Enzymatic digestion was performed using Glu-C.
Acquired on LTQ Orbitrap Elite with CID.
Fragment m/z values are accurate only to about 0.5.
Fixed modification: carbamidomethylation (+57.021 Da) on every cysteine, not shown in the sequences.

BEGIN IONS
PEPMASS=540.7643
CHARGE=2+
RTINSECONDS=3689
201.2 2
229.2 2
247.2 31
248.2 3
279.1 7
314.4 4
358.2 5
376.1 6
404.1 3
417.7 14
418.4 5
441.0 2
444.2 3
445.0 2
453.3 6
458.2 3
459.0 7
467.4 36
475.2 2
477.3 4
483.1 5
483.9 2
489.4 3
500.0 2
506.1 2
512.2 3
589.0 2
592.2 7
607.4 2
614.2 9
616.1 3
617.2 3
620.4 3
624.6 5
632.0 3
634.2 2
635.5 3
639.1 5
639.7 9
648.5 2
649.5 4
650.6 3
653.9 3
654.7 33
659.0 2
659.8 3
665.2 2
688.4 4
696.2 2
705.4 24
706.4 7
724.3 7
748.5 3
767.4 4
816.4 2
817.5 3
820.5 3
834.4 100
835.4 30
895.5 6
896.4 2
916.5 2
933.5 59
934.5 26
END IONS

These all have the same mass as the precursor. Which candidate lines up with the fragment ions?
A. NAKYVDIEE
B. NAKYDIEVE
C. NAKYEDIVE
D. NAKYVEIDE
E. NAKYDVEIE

Option B, NAKYDIEVE. Matched b and y ions stand at 7 for A, 14 for B, 11 for C, 9 for D and 10 for E.

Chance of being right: 99%
Annotation:
mz,ion
834.4,b7
933.5,b8
467.4,b8²⁺
247.2,y2
835.4,b7 M+1
934.5,b8 M+1
705.4,b6
417.7,b7²⁺
706.4,b6 M+1
592.2,b5
895.5,y7
376.1,y3
358.2,y3-H2O
477.3,b4
688.4,b6-NH3
767.4,y6
896.4,y7 M+1
916.5,b8-NH3
816.4,b7-H2O